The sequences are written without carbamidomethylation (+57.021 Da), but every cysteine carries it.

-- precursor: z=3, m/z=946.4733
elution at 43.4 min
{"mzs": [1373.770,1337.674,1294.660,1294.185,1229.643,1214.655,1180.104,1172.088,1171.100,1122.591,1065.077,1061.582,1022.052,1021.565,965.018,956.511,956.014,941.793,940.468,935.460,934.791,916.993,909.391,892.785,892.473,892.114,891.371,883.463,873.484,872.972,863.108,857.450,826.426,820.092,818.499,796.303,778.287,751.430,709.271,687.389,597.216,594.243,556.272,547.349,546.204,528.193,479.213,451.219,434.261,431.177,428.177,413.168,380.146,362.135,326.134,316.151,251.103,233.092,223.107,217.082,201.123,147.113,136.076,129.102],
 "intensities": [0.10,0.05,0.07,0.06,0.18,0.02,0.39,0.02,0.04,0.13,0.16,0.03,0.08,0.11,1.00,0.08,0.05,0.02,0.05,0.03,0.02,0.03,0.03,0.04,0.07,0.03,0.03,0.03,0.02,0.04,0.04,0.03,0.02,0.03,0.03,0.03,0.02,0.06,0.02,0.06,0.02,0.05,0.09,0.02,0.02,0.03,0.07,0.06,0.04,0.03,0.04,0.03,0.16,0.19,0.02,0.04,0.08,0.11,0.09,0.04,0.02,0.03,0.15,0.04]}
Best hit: YSEVDDSLPSGGEKPSKNETGLLSSIK (prob. 0.99)
Modified residues: none | Formula: C121H197N31O47 | Calculated monoisotopic mass: 2836.3978 Da | Error: +0.1 ppm | Cleavages seen: 16 of 26 | From protein: CTD small phosphatase-like protein 2 (CTDSPL2, Q05D32) | Protein positions: 27-53 | Protein's organism: Homo sapiens | Order not shown by the fragments: P9-S10, G11-E13, P15-K17, N18-E19, T20-L22, S24-I26
Interpreted peaks:
- y1, 147.113
- y4, 434.261
- y5, 547.349
- y8, 818.499
- y10, 1061.582
- y13, 1373.770
- y13(2+), 687.389
- y14(2+), 751.430
- y17(2+), 872.972
- y19(2+), 965.018
- y20(2+), 1021.565
- y21(2+), 1065.077
- y22(2+), 1122.591
- y23(2+), 1180.104
- y24(2+), 1229.643
- y24(3+), 820.092
- y25(3+), 863.108
- y26(2+), 1337.674
- y26(3+), 892.114
- b2, 251.103
- b3, 380.146
- b4, 479.213
- b5, 594.243
- b6, 709.271
- b7, 796.303
- b8, 909.391
- y1-H2O, 129.102
- y19-H2O(2+), 956.014
- y19-NH3(2+), 956.511
- y23-H2O(2+), 1171.100
- b2-H2O, 233.092
- b3-H2O, 362.135
- b7-H2O, 778.287
- b8-H2O, 891.371
- a2, 223.107
- a4, 451.219
- prec-H2O(3+), 940.468
- int SL, 201.123
- int SE, 217.082
- int SEV, 316.151
- int PSGGE, 428.177
- int SEVD, 431.177
- int PSKNE, 556.272
- imm Y, 136.076

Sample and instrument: Sample from Homo sapiens. The protein sample was treated with trypsin for digestion. For these spectra the fragmentation method was HCD.